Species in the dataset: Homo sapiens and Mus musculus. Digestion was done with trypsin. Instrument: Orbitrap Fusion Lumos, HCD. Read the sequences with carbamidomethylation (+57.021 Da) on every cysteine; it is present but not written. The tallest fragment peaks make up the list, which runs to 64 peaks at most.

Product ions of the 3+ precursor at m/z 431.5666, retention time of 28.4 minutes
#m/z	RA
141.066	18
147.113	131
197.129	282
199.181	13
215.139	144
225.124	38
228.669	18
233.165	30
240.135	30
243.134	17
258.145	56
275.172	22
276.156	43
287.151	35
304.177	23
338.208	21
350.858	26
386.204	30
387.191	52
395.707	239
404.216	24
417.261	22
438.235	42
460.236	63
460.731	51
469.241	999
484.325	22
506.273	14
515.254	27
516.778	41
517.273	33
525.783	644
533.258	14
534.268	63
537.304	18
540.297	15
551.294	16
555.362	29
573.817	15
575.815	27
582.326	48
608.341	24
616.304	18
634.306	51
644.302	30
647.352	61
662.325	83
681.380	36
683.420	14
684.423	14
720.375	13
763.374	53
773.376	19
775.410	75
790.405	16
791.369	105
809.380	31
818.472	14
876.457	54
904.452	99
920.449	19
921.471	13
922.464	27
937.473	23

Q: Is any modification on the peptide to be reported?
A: Modifications to report: none.

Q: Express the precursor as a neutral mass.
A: Evaluating 3 × (m/z − 1.00728) gives 1291.678 Da.

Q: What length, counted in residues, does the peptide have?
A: Peptide length = 10 residues.

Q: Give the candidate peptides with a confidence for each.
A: ELLFRTEQEK
P(correct): 0.99

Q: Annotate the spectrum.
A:
469.241 y7 2+
525.783 y8 2+
395.707 y6 2+
215.139 a2
147.113 y1
534.268 internal-FRTE
460.236 y7-H2O 2+
258.145 y2-H2O
387.191 y3-NH3
460.731 y7-NH3 2+
634.306 y5
582.326 y9 2+
276.156 y2
516.778 y8-H2O 2+
225.124 b2-H2O
517.273 y8-NH3 2+
386.204 y3-H2O
350.858 y8 3+
404.216 y3
937.473 y7
304.177 internal-FR
417.261 internal-LFR
338.208 b3-H2O
920.449 y7-NH3
773.376 y6-NH3
243.134 b2
790.405 y6
573.817 y9-NH3 2+
533.258 y4